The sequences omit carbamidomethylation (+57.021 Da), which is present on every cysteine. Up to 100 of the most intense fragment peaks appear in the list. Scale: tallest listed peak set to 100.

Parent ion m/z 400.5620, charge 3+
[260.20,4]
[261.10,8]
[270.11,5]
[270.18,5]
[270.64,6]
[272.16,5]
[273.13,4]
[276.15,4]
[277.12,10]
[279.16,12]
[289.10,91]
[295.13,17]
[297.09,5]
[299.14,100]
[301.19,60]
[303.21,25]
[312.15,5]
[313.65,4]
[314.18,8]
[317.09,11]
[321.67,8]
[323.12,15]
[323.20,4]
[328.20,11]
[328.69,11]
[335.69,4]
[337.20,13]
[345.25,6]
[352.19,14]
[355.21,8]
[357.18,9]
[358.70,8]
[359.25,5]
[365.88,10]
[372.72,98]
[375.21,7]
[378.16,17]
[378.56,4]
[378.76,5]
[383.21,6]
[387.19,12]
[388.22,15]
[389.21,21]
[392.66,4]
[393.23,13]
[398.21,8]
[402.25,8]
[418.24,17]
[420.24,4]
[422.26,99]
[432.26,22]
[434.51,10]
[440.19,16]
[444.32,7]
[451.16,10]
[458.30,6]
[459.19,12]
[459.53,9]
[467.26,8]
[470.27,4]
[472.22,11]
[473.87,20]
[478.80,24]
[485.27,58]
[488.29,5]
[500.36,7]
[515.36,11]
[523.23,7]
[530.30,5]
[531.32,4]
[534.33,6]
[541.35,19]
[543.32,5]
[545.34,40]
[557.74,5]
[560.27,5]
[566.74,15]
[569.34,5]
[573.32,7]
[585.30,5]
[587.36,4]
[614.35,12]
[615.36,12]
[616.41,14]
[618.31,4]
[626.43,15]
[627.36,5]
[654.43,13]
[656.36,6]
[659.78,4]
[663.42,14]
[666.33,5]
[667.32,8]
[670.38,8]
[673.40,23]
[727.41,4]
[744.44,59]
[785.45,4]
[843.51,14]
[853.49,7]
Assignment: NEIVAQIEKR (prob. 99%)
Formula: C51H90N16O17 | Theoretical neutral mass: 1198.6670 Da | Share of listed intensity explained: 31% | Cleavages seen: 8 of 9 | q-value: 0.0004 | From protein: ATPase, AAA family (MXAN_6610, Q1CXZ5) | Position in protein: 30-39 | Organism: Myxococcus xanthus
Peak identities: 303.21 y2; 328.20 y5-H2O++; 328.69 y5-NH3++; 337.20 y5++; 372.72 y6++; 422.26 y7++; 432.26 y3; 478.80 y8++; 543.32 y9++; 545.34 y4; 673.40 y5; 727.41 y6-NH3; 744.44 y6; 843.51 y7
Likely co-fragmented peptide: GGKDNITAVVVK, 3+, precursor 400.90. Ions: 345.25 y3; 444.32 y4; 472.22 b5; 515.36 y5; 585.30 b6

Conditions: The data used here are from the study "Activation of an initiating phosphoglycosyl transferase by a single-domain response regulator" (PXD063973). Origin (species): Myxococcus xanthus DK 1622. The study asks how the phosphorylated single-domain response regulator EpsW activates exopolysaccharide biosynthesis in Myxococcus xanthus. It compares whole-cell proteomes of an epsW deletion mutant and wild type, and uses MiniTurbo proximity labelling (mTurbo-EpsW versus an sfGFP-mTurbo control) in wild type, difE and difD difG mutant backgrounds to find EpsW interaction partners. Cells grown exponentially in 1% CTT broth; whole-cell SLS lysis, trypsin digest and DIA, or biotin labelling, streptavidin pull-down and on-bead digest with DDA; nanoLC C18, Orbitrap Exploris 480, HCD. Recorded for this sample: strain: DK1622 background; material: cells. Digested with trypsin. Acquisition: HCD on Orbitrap Exploris 480.